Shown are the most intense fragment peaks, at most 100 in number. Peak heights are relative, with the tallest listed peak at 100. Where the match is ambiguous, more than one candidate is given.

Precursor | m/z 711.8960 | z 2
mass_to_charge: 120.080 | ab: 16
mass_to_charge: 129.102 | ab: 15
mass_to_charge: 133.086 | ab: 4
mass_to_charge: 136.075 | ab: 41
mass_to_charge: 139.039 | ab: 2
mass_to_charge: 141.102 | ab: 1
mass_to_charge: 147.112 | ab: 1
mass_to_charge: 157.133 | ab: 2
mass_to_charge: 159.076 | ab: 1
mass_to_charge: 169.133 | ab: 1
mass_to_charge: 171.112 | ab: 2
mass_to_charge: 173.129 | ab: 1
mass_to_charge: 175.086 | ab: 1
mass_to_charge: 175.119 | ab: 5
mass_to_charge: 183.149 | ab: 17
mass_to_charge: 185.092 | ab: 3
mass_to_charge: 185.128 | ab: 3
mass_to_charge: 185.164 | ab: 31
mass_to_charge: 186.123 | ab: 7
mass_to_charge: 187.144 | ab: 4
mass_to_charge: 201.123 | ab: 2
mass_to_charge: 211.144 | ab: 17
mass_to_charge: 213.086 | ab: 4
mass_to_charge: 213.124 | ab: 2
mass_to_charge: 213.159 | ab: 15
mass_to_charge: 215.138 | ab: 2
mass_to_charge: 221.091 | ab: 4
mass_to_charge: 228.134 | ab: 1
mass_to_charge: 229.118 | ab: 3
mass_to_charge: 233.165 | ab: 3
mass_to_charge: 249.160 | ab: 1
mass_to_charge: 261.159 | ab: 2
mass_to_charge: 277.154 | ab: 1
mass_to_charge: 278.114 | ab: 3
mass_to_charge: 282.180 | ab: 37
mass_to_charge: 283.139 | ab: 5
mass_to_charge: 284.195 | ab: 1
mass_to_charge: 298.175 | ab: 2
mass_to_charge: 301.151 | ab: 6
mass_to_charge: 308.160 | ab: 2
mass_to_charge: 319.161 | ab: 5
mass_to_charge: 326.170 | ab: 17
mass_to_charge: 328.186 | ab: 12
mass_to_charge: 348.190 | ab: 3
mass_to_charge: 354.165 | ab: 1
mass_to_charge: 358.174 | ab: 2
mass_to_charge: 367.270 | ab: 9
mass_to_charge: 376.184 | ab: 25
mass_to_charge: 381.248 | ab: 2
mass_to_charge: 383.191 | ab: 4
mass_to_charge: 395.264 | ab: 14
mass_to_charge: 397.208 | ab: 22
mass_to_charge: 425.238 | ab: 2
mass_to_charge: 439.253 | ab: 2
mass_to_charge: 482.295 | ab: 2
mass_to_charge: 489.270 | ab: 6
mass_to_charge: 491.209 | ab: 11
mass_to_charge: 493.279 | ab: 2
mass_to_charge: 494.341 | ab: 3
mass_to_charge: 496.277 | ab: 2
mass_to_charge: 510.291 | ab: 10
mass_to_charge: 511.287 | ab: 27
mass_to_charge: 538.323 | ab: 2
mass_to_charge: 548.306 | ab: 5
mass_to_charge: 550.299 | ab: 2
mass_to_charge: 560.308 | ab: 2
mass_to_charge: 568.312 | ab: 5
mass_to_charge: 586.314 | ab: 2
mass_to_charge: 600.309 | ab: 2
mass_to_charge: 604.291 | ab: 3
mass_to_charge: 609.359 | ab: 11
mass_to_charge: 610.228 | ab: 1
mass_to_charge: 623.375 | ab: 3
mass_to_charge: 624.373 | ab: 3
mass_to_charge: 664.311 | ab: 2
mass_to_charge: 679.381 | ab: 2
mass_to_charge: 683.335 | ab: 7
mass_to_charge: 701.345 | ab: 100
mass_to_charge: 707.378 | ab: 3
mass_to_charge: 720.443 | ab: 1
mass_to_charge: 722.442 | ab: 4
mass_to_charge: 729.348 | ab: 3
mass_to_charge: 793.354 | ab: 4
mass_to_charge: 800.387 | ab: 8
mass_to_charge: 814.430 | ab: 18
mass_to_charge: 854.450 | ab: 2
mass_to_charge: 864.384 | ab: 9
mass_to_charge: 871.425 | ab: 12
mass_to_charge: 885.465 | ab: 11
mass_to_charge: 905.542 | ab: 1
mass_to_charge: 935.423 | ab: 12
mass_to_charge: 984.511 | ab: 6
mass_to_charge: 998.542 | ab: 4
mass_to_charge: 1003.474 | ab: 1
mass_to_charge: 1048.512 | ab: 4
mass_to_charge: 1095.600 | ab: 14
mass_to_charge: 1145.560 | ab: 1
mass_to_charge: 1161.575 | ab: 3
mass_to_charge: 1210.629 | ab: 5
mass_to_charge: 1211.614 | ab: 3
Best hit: VLDPLAIPIDGKGD
Match probability: 0.99
Calculated monoisotopic mass: 1421.7766 Da | Precursor mass error: +0.6 ppm | Explained intensity: 57% | Cleavages seen: 10 of 13 | Precursor neutral mass: 1421.777 Da | Termini: one end was not made by the enzyme | Order not shown by the fragments: V1-L2, K12-D14
Fragment annotation: 319.161 [y3]; 376.184 [y4]; 491.209 [y5]; 604.291 [y6]; 701.345 [y7]; 814.430 [y8]; 885.465 [y9]; 998.542 [y10]; 1095.600 [y11]; 548.306 [y11^2+]; 1210.629 [y12]; 213.159 [b2]; 328.186 [b3]; 425.238 [b4]; 538.323 [b5]; 609.359 [b6]; 722.442 [b7]; 301.151 [y3-H2O]; 358.174 [y4-H2O]; 683.335 [y7-H2O]; 185.164 [a2]; 282.180 [internal-PLA]; 326.170 [internal-LDP]; 383.191 [internal-PIDG]; 395.264 [internal-PLAI]; 397.208 [internal-DPLA]; 439.253 [internal-LDPL]; 511.287 [internal-PIDGK]; 568.312 [internal-PIDGKG]

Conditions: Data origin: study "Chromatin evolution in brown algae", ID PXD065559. Nuclei isolation and acid extraction of histones, TCA precipitation, short run on 14% SDS-PAGE, in-gel trypsin digestion; nanoLC-MS/MS on C18 with Orbitrap Astral (DDA, HCD) or Orbitrap Exploris 480. Recorded for this sample: organism: Undaria pinnatifida; medium: Provasoli enriched seawater; extract: acid-extracted histones, in-gel trypsin digest; method: Orbitrap Astral, data-dependent acquisition. The enzyme used for digestion was trypsin. The fragmentation method was HCD.